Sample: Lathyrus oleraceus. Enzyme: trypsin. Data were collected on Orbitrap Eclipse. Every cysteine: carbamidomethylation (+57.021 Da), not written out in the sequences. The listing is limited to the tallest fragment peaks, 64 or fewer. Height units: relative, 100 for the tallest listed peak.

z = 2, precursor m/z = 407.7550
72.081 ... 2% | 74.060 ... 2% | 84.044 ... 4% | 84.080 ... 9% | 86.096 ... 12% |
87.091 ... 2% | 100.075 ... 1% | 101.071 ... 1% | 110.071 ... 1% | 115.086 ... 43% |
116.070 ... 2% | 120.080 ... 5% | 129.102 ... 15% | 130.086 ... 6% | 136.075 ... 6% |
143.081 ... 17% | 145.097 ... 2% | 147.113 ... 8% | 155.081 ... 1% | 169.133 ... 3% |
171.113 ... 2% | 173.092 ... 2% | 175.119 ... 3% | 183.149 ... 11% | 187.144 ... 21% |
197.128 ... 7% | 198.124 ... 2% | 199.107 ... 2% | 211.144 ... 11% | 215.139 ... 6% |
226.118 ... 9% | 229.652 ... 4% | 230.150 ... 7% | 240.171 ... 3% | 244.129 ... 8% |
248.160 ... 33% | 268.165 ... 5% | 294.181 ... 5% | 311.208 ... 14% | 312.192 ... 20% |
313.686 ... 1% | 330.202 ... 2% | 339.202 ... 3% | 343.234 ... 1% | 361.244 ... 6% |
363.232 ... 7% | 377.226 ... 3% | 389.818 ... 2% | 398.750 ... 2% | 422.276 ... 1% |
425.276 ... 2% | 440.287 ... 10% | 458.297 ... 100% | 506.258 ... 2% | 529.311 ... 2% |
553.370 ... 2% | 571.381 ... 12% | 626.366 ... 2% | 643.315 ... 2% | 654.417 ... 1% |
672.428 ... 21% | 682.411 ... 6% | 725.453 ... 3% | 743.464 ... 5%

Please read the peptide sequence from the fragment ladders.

For precursor m/z 407.7550 and charge 2+: neutral mass 813.495 Da.

Start at 19.018 (water plus a proton) and follow the y series from the C-terminus:
y1 147.113: +128.095 = K
y2 248.160: +101.047 = T
y3 361.244: +113.084 = L/I
y4 458.297: +97.053 = P
y5 571.381: +113.084 = L/I
y6 672.428: +101.047 = T
y7 743.464: +71.036 = A
From the final y ion to the whole peptide (MH+): 71.04 = A

b series from the N-terminal end, starting value H+ (1.007):
b2 143.081: +142.074 = perhaps A + A
b3 244.129: +101.048 = T

The matching sequence is AATLPLTK, which has a calculated mass of 813.496 Da. Telling L from I takes more than these masses.

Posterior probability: 0.99
Labelled peaks:
| m/z | ion |
|---|---|
| 74.060 | imm T |
| 84.080 | imm K-NH3 |
| 86.096 | imm L/I |
| 115.086 | a2 |
| 129.102 | y1-H2O |
| 130.086 | y1-NH3 |
| 143.081 | b2 |
| 145.097 | internal AT-CO |
| 147.113 | y1 |
| 155.081 | internal AT-H2O |
| 173.092 | internal AT |
| 183.149 | internal LP-CO |
| 187.144 | internal TL-CO |
| 197.128 | internal TL-H2O |
| 211.144 | internal LP |
| 215.139 | internal TL |
| 226.118 | b3-H2O |
| 229.652 | y4++ |
| 230.150 | y2-H2O |
| 244.129 | b3 |
| 248.160 | y2 |
| 294.181 | internal TLP-H2O |
| 312.192 | internal TLP |
| 339.202 | b4-H2O |
| 343.234 | y3-H2O |
| 361.244 | y3 |
| 363.232 | y7-H2O++ |
| 398.750 | prec-H2O++ |
| 425.276 | internal TLPL |
| 440.287 | y4-H2O |
| 458.297 | y4 |
| 553.370 | y5-H2O |
| 571.381 | y5 |
| 654.417 | y6-H2O |
| 672.428 | y6 |
| 725.453 | y7-H2O |
| 743.464 | y7 |